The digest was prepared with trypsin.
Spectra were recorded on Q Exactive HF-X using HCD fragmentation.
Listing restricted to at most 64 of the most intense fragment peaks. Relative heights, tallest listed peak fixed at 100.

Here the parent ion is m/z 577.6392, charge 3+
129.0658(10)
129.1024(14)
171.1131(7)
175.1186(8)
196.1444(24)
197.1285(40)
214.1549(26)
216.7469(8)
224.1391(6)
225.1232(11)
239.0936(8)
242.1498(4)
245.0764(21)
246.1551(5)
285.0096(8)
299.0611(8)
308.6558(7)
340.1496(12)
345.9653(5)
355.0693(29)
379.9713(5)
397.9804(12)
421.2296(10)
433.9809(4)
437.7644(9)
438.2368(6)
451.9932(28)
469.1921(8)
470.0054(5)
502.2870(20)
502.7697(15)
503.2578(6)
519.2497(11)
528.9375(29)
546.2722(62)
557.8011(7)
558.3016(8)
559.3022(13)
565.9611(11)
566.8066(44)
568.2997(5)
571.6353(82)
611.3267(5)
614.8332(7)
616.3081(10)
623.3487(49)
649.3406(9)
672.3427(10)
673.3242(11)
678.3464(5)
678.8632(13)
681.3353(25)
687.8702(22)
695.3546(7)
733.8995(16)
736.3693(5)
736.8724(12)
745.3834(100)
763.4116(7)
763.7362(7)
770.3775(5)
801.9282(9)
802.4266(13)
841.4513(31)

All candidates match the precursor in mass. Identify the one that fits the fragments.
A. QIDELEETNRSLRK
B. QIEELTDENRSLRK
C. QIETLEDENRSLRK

The answer is A.

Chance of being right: 99%
Interpreted peaks: y7 2+ 437.7644, y8 2+ +E 502.2870, y9 2+ +E 566.8066, y10 2+ +L 623.3487, y11 2+ +E 687.8702, y12 2+ +D 745.3834, y13 2+ +I 801.9282, b2 +QI 242.1498, y1-H2O 129.1024, y9-H2O 2+ 557.8011, y10-NH3 2+ 614.8332, y11-H2O 2+ 678.8632, y12-NH3 2+ 736.8724, b2-H2O 224.1391, b2-NH3 225.1232, b3-NH3 340.1496, b4-NH3 469.1921, a2 214.1549, parent-H2O 3+ 571.6353, internal-DE 245.0764, y9-H2O 2+ M+1 558.3016, y13 2+ M+1 802.4266